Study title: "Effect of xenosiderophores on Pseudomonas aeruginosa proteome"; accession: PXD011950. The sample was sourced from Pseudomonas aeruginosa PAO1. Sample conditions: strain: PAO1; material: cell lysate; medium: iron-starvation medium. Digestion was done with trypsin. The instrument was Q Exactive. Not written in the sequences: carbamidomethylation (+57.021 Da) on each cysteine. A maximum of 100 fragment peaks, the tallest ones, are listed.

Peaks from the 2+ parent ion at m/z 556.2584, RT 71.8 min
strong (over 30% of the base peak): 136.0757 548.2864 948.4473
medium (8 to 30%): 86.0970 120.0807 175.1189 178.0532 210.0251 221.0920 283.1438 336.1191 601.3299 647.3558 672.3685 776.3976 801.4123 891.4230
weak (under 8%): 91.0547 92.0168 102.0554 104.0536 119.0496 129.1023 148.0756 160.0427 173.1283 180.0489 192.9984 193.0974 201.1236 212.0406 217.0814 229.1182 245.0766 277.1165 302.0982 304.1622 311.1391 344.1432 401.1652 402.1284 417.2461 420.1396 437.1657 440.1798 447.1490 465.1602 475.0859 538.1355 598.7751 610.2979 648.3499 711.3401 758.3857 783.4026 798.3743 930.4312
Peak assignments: y1+ +R at 175.12, y2+ +E at 304.16, y3+ +L at 417.25, y4+ +M at 548.29, y5+ +V at 647.36, y6+ +E at 776.40, y7+ +D at 891.42, y8+ +G at 948.45, b2+ +YG at 221.09, b3+ +D at 336.12, b4+ +E at 465.16, y6-H2O+ at 758.39, y8-H2O+ at 930.43, b4-H2O+ at 447.15, a2+ at 193.10, a4+ at 437.17, int(EV-CO) at 201.12, int(DE-CO) at 217.08, int(EV) at 229.12, int(DE) at 245.08, int(GDE) at 302.10, int(DEV) at 344.14, int(GDEV) at 401.17, immonium L/I at 86.10, immonium E at 102.06, immonium M at 104.05, immonium Y at 136.08
Plausible peptides:
* YGDEVMLER 0.99
Chemical formula: C47H74N12O17S
Calculated monoisotopic mass: 1110.5016 Da
Precursor mass error: +0.6 ppm
Intensity explained: 67%
Protein match: D-alanine--D-alanine ligase A (ddlA, Q9HWI0)
Location: 201-209
Organism: Pseudomonas aeruginosa
Neutral mass: 1110.502 Da
Residues whose order the peaks leave open: none
Likely interfering peptide: YFEAPTVER [z=2] - b2+ at 311.14, b3+ at 440.18, y5+ at 601.33, y6+ at 672.37, y7+ at 801.41